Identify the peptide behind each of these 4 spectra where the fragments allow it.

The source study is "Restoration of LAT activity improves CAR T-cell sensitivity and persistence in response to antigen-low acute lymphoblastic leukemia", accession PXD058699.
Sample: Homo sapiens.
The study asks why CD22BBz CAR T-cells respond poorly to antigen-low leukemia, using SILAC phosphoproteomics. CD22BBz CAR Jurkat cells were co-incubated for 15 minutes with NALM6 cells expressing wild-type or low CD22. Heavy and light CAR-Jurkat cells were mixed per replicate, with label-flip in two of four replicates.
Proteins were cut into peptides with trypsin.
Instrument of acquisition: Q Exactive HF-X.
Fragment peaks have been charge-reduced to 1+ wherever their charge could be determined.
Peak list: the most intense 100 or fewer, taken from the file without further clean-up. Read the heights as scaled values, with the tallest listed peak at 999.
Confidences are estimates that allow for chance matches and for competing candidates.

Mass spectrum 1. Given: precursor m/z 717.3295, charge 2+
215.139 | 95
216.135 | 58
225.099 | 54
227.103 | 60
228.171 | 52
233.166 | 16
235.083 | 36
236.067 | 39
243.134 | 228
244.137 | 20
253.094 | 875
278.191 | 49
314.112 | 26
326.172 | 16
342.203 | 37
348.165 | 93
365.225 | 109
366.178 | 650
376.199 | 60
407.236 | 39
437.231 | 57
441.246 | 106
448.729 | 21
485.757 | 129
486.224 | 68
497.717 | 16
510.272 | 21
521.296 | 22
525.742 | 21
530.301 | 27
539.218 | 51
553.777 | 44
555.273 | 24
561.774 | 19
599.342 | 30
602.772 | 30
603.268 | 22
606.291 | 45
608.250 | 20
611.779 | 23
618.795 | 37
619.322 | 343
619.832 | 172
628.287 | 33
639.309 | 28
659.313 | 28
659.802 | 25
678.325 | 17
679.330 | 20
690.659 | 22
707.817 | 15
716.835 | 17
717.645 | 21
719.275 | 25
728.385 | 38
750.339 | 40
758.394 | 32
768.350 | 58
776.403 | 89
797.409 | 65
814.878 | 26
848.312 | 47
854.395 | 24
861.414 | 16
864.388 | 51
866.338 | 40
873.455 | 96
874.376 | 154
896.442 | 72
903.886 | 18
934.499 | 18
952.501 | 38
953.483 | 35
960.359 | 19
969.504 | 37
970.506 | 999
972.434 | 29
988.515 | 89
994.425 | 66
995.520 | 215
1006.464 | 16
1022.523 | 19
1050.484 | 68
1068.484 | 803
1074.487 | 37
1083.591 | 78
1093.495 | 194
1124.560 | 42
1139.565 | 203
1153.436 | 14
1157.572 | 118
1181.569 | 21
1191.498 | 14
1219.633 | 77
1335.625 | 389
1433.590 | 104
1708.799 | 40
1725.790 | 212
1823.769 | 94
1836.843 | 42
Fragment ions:
| m/z | ion |
|---|---|
| 365.225 | y(3) +PSR[Label:13C(6)] |
| 874.376 | y(8) |
| 486.224 | y(9)^2 +P |
| 1068.484 | y(10) +P |
| 1181.569 | y(11) +L |
| 253.094 | b(2) +DH |
| 366.178 | b(3) +L |
| 776.403 | y(8)-H3PO4 |
| 873.455 | y(9)-H3PO4 |
| 437.231 | y(9)-H3PO4^2 |
| 970.506 | y(10)-H3PO4 |
| 485.757 | y(10)-H3PO4^2 |
| 525.742 | y(10)-H2O^2 |
| 1083.591 | y(11)-H3PO4 |
| 235.083 | b(2)-H2O |
| 348.165 | b(3)-H2O |
| 225.099 | a(2) |
Best match: DHLPPPSSAS[Phospho]PSR[Label:13C(6)] 55%; DHLPPPSS[Phospho]ASPSR[Label:13C(6)] 30%; DHLPPPS[Phospho]SASPSR[Label:13C(6)] 10%
Positional isomers that this scan does not fully resolve.
Organism: Homo sapiens

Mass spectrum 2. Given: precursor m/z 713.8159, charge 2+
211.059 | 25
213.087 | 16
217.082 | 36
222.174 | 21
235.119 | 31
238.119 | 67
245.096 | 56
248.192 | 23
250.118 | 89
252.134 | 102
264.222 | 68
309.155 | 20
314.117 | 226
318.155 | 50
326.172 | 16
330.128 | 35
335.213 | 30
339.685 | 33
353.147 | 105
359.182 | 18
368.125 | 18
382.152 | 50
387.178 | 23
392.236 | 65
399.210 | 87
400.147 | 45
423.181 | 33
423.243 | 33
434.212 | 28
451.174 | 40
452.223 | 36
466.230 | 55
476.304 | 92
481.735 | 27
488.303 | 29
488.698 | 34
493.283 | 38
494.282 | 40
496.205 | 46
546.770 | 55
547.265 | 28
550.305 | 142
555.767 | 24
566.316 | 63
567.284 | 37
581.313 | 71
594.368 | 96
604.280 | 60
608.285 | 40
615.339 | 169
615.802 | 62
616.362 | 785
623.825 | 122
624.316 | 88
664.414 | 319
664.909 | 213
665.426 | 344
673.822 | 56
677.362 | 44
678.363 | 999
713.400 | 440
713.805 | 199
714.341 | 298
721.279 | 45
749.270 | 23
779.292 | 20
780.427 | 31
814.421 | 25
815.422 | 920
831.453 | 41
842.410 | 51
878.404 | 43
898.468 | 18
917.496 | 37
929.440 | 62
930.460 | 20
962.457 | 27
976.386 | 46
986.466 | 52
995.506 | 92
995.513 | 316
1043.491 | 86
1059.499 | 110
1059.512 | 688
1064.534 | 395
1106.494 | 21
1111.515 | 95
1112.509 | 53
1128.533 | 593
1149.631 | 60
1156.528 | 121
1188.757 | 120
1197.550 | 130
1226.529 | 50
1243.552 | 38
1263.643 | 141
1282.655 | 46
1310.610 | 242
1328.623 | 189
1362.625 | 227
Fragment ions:
| m/z | ion |
|---|---|
| 423.243 | y(4) |
| 494.282 | y(5) +A |
| 581.313 | y(6) +S |
| 678.363 | y(7) +P |
| 339.685 | y(7)^2 |
| 815.422 | y(8) +H |
| 962.457 | y(9) +M[Oxidation] |
| 481.735 | y(9)^2 |
| 1059.512 | y(10) +P |
| 1226.529 | y(11) +S[Phospho] |
| 368.125 | b(3) +ISS[Phospho] |
| 749.270 | b(6) +PM[Oxidation]H |
| 399.210 | y(8)-H2O^2 |
| 898.468 | y(9)-CH4SO |
| 995.513 | y(10)-CH4SO |
| 1128.533 | y(11)-H3PO4 |
| 608.285 | y(12)-H3PO4^2 |
| 721.279 | a(6) |
| 382.152 | int PM[Oxidation]H |
Best match: ISS[Phospho]PM[Oxidation]HPSAGGQR[Label:13C(6)] 75%; IS[Phospho]SPM[Oxidation]HPSAGGQR[Label:13C(6)] 25%
Positional isomers that this scan does not fully resolve.
Organism: Homo sapiens

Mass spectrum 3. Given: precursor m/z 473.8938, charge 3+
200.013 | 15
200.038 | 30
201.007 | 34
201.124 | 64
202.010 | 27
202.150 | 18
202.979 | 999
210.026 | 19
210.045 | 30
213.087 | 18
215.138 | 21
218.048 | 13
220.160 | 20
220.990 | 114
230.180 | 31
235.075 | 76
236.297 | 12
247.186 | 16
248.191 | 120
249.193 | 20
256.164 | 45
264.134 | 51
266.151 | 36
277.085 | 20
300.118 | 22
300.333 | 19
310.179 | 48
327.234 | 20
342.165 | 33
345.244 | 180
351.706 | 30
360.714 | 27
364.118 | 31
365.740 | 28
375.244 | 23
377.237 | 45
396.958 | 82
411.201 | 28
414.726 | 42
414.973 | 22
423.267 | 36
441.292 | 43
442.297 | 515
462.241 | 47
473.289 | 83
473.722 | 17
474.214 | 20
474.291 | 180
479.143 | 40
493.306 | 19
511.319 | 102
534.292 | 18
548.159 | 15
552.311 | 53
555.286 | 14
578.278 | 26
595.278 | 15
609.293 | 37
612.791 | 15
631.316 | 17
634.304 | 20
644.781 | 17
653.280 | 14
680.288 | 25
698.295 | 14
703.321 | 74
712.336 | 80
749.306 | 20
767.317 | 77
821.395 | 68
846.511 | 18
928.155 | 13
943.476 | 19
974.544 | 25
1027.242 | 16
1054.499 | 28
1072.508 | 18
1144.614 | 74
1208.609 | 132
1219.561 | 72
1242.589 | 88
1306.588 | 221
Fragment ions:
| m/z | ion |
|---|---|
| 248.191 | y(2) +PK[Label:2H(4)] |
| 345.244 | y(3) +P |
| 442.297 | y(4) +P |
| 609.293 | y(5) +S[Phospho] |
| 414.726 | y(7)^2 +SK[Label:2H(4)] |
| 943.476 | y(8) +D |
| 1219.561 | y(10) +M[Oxidation]E |
| 1306.588 | y(11) +S |
| 201.124 | b(2) +LS |
| 230.180 | y(2)-H2O |
| 327.234 | y(3)-H2O |
| 511.319 | y(5)-H3PO4 |
| 256.164 | y(5)-H3PO4^2 |
| 365.740 | y(7)-H3PO4^2 |
| 974.544 | y(9)-H3PO4 |
| 1054.499 | y(9)-H2O |
| 1208.609 | y(11)-H3PO4 |
| 1242.589 | y(11)-CH4SO |
| 364.118 | int SM[Oxidation]E |
| 479.143 | int SM[Oxidation]ED |
| 249.193 | y(2) 13C |
Best match: LSM[Oxidation]EDSK[Label:2H(4)]S[Phospho]PPPK[Label:2H(4)] 98%
PTMs: oxidation on M3, a SILAC label on K7, phosphorylation on S8 and a SILAC label on K12; Cleavages seen: 8 of 11; Organism: Homo sapiens; Residues the ladder does not order: M3-E4, S6-K7, P11-K12

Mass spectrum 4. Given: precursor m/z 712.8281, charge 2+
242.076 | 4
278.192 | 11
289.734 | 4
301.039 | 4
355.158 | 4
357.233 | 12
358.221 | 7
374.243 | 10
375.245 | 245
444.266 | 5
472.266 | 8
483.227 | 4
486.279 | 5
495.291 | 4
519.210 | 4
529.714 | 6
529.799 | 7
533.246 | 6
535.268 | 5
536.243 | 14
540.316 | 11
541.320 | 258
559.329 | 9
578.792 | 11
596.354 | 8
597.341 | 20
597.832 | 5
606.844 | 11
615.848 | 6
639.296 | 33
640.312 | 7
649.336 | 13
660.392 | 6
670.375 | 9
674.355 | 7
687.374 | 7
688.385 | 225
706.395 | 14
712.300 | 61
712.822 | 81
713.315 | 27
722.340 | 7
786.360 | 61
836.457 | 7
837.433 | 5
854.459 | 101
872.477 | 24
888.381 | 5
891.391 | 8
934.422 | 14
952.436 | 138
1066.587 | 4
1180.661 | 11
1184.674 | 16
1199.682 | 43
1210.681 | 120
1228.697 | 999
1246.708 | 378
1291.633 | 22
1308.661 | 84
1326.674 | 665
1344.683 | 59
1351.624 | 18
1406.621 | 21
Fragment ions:
| m/z | ion |
|---|---|
| 278.192 | y(2) +PR[Label:13C(6)] |
| 375.245 | y(3) +P |
| 639.296 | y(5) +PS[Phospho] |
| 786.360 | b(7) |
| 357.233 | y(3)-H2O |
| 358.221 | y(3)-NH3 |
| 444.266 | y(4)-H3PO4 |
| 541.320 | y(5)-H3PO4 |
| 722.340 | y(6)-H3PO4 |
| 535.268 | y(9)-H3PO4^2 |
| 578.792 | y(10)-H3PO4^2 |
| 688.385 | b(7)-H3PO4 |
| 952.436 | b(9)-H3PO4 |
| 712.822 | parent^2 |
| 713.315 | parent^2 13C |
Best match: GLSGQR[Label:13C(6)]T[Phospho]PS[Phospho]PPR[Label:13C(6)] 60%; GLS[Phospho]GQR[Label:13C(6)]TPS[Phospho]PPR[Label:13C(6)] 25%
Positional isomers that this scan does not fully resolve.
Organism: Homo sapiens